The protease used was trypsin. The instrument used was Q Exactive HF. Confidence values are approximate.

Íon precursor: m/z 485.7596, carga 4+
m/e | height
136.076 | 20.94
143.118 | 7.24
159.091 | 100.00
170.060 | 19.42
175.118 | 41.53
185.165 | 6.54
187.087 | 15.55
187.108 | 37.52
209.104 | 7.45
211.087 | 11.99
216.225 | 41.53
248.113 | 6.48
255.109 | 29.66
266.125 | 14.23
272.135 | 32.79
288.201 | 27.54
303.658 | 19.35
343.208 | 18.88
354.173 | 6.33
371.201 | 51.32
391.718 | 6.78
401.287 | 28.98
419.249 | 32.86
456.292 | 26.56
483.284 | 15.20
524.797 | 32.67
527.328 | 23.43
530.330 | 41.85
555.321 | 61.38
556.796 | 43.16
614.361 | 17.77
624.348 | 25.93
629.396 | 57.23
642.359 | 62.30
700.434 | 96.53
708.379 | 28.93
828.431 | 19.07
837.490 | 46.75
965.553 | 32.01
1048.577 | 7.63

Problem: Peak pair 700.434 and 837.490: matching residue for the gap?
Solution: The separation is 137.056, consistent with histidine (H) at residue mass 137.059.

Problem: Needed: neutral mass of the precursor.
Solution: The neutral mass is 1939.009 Da, from (m/z − 1.00728) × 4.

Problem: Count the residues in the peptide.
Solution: Peptide length = 17 residues.

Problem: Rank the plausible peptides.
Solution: DRVIASWM[Oxidation]GAHAVELLR
Certainty: secure, 99%

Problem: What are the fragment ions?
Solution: 159.091: W immonium; 175.118: y1; 209.104: int. AH; 255.109: b2-17; 266.125: int. GAH; 272.135: b2; 288.201: y2; 343.208: a3; 354.173: b3-17; 371.201: b3; 401.287: y3; 419.249: y7^2+; 483.284: y9^2+; 524.797: y10-64^2+; 527.328: a5; 530.330: y4; 555.321: b5; 556.796: y10^2+; 614.361: a6; 624.348: b6-18; 629.396: y5; 642.359: b6; 700.434: y6; 828.431: b7; 837.490: y7; 965.553: y9

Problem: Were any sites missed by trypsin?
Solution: The missed-cleavage count is 1, with no cut after R2.

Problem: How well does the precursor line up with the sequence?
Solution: Since the calculated m/z is 485.7597, the error works out to -0.3 ppm.

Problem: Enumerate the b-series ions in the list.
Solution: b2, b3, b5, b6 and b7.

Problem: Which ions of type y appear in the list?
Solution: y1, y2, y3, y4, y5, y6, y7, y9 and y10.